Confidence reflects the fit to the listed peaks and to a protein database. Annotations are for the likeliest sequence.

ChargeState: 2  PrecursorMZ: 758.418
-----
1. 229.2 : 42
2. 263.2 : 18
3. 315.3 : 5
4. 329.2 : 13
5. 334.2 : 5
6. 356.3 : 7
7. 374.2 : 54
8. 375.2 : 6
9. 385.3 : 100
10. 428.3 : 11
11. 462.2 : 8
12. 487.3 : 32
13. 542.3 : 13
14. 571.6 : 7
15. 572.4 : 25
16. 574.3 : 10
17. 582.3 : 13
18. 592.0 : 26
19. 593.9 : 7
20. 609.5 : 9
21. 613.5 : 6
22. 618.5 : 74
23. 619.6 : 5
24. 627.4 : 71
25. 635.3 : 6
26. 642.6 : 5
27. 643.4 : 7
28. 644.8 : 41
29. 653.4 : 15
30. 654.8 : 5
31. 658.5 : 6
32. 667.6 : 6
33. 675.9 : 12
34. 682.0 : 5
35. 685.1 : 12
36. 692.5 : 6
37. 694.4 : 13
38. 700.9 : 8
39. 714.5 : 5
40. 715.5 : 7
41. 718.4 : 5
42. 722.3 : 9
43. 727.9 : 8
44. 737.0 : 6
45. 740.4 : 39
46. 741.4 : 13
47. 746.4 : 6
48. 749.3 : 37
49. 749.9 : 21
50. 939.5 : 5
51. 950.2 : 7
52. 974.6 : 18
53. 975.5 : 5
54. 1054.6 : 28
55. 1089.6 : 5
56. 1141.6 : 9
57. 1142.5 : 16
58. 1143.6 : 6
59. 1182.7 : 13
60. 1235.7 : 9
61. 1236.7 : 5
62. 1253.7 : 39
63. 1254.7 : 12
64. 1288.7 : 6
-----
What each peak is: {"y(2)": 263.2, "y(3)": 334.2, "y(4)": 462.2, "y(8)": 974.6, "y(9)": 1089.6, "y(10)++": 609.5, "y(11)": 1288.7, "y(11)++": 644.8, "y(12)++": 694.4, "b(5)": 542.3, "b(8)": 939.5, "b(9)": 1054.6, "b(10)": 1182.7, "b(10)++": 592.0, "b(11)": 1253.7, "b(11)++": 627.4, "b(12)++": 675.9, "y(6)-H2O": 715.5, "b(6)-NH3": 653.4, "b(11)-H2O": 1235.7, "precursor-H2O++": 749.3, "y(8) 13C": 975.5, "b(11) 13C": 1254.7}
Best candidate: KVAQDQLRDKAPF [very high]
Mods: none; Formula: C67H110N20O20; Theoretical neutral mass: 1514.8205 Da; Intensity explained: 40%; From protein: Mannosyl-oligosaccharide 1,2-alpha-mannosidase IA (MAN1A1, P33908); Protein positions: 156-168; Protein's organism: Homo sapiens; Specificity: one end was not made by the enzyme

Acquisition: The specimen is from Homo sapiens. Sample conditions: method: Orbitrap Fusion Lumos, chymotrypsin digest, CID. Digestion of the proteins employed chymotrypsin. Fragmentation was carried out by CID. The fragment scans are low resolution (about ±0.5 m/z).